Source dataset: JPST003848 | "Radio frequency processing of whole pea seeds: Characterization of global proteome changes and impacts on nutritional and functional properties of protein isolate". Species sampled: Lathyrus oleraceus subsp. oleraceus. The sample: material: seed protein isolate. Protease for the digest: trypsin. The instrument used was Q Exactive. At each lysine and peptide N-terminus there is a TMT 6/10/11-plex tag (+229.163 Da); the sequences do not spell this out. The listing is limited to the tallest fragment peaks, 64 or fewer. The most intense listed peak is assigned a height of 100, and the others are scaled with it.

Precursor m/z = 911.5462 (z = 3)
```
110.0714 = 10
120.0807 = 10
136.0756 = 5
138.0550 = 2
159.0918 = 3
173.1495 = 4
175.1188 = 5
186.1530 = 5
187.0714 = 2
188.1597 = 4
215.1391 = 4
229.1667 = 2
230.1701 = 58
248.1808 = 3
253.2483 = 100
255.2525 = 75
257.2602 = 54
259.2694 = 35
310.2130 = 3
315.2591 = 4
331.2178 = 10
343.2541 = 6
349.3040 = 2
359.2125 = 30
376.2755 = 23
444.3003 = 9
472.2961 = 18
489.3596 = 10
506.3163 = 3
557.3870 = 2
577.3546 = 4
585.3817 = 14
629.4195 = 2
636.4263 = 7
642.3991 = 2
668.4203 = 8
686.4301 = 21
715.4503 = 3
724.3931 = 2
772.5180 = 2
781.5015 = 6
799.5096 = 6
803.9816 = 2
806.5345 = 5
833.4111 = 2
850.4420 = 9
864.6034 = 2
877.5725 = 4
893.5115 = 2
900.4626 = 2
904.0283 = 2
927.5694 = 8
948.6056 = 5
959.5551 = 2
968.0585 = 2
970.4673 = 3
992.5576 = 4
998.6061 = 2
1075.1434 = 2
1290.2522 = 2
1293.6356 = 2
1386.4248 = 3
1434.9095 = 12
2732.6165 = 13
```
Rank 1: EILTIQAQGDKEAAGLFLK
Probability: 0.99
Monoisotopic mass: 2731.6093 Da | Precursor mass error: +2.7 ppm | Matched intensity: 43% | Bonds covered: 16 of 18 | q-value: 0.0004 | Organism: Pisum sativum
Fragment assignments:
  376.2755 y1 +K
  489.3596 y2 +L
  636.4263 y3 +F
  806.5345 y5 +GL
  877.5725 y6 +A
  948.6056 y7 +A
  1434.9095 y9 +KE
  803.9816 y11²⁺ +GD
  359.2125 b1 +E
  472.2961 b2 +I
  585.3817 b3 +L
  686.4301 b4 +T
  799.5096 b5 +I
  927.5694 b6 +Q
  998.6061 b7 +A
  992.5576 b15²⁺
  668.4203 b4-H2O
  781.5015 b5-H2O
  331.2178 a1
  444.3003 a2
  557.3870 a3
  2732.6165 parent
  120.0807 Imm-F
  230.1701 whole tag